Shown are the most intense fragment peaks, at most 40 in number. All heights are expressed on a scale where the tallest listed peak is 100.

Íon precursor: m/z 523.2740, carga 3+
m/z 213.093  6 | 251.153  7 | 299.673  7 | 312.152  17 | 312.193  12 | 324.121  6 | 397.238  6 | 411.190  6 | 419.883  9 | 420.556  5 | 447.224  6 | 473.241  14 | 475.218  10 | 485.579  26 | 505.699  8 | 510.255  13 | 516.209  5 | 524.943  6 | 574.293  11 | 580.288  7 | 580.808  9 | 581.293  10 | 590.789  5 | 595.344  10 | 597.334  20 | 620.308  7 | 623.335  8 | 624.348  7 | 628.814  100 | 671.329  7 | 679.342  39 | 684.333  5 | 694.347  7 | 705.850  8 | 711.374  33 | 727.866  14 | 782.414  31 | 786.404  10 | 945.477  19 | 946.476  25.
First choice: LPTPDVYANAHELK
Estimated probability: 99%
Elemental formula: C71H110N18O22 | Error: -2.6 ppm | Explained intensity: 73% | Order not shown by the fragments: D5-V6, A10-K14
Assigned peaks: 312.152 is internal PDV, 312.193 is b3, 473.241 is y8^2, 475.218 is internal PDVY, 485.579 is y13^3, 510.255 is internal PTPDV, 580.288 is y10^2, 581.293 is b11-H2O^2, 595.344 is a6, 597.334 is y5, 620.308 is y11-NH3^2, 623.335 is b6, 628.814 is y11^2, 679.342 is y12^2, 694.347 is y6-NH3, 711.374 is y6, 727.866 is y13^2, 782.414 is y7, 786.404 is b7, 945.477 is y8

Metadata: The sample was obtained from Flavobacterium sp. F52. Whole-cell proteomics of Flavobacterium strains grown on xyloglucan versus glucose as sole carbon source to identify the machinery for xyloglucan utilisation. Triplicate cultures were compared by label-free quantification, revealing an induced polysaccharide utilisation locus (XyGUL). Sample details: strain: DSM2064 (UW101); material: whole cells; medium: minimal A medium with xyloglucan. The proteins had been digested by trypsin. Source instrument: Orbitrap Fusion.